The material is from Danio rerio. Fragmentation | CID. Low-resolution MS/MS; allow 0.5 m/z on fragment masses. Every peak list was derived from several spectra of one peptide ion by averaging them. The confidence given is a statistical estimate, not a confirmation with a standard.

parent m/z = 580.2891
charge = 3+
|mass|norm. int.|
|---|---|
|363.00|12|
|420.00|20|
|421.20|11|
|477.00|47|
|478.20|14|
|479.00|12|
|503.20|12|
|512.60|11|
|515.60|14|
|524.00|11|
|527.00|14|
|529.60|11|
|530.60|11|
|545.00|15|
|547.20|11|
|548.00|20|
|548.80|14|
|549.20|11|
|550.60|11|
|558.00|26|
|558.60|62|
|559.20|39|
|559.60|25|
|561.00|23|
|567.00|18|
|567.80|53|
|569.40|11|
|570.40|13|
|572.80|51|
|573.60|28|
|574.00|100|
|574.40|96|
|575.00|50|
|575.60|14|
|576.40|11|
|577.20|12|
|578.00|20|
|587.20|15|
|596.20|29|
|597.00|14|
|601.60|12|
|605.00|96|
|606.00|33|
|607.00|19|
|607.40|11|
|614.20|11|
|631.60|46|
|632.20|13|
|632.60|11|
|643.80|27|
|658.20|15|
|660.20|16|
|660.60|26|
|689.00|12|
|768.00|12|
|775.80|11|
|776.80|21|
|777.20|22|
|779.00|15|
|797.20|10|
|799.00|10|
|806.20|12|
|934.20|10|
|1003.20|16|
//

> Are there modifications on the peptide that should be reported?
Yes. To report: oxidation on M4.

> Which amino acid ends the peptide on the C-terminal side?
Lysine (K).

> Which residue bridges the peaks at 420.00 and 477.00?
That is a gap of 57.00, so it matches glycine (G) (residue mass 57.02).

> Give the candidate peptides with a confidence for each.
SVSM[Oxidation]ALSELSLGAGGDTK 0.99

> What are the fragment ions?
363.00 y3
420.00 y4
477.00 y5
548.00 y6
524.00 y11 2+
776.80 y16 2+
934.20 b9
596.20 b12 2+
631.60 b13 2+
558.60 b11-H2O 2+ or y12-H2O 2+
567.80 y12 2+ or b11 2+
605.00 y7 or b6
660.20 b14 2+ or y14 2+
574.00 prec-H2O 3+

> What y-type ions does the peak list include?
y3, y4, y5, y6, y11 and y16.

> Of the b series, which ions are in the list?
b9, b12 and b13.